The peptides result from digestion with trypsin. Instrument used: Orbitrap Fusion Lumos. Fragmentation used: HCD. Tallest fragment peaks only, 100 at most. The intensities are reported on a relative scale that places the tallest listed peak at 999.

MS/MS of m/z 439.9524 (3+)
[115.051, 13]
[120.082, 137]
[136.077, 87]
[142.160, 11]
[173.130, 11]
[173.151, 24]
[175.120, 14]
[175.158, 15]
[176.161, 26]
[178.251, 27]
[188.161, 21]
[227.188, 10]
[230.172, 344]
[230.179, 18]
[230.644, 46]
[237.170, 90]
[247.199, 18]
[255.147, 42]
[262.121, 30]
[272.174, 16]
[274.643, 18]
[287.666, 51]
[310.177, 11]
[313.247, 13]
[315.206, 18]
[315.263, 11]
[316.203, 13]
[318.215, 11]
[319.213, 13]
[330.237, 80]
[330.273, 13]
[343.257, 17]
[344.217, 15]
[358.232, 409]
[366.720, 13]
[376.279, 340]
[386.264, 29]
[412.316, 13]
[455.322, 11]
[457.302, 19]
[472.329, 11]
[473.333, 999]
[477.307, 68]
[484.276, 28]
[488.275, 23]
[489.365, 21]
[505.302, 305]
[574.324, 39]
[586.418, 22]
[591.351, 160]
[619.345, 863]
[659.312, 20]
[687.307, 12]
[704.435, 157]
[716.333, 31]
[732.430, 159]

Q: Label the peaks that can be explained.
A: 376.28 y1 +K[TMT6plex], 473.33 y2 +P, 237.17 y2 2+, 586.42 y3 +L, 358.23 b1 +[TMT6plex]-Q, 505.30 b2 +F, 619.35 b3 +N, 732.43 b4 +I, 455.32 y2-H2O, 488.28 b2-NH3, 330.24 a1, 477.31 a2, 591.35 a3, 704.44 a4, 262.12 internal FN, 120.08 imm(F), 230.17 cleaved tag

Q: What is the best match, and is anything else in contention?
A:
#1 [TMT6plex]-QFNILPK[TMT6plex] - firm, 99%

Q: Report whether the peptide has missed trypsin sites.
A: It has none.

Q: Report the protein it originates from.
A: Sigma54 specific transcriptional regulator, Fis family (Dhaf_4608, B8FXK8), residues 539 to 545.

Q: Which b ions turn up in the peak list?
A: b1, b2, b3 and b4.

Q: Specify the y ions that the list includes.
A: y1, y2 and y3.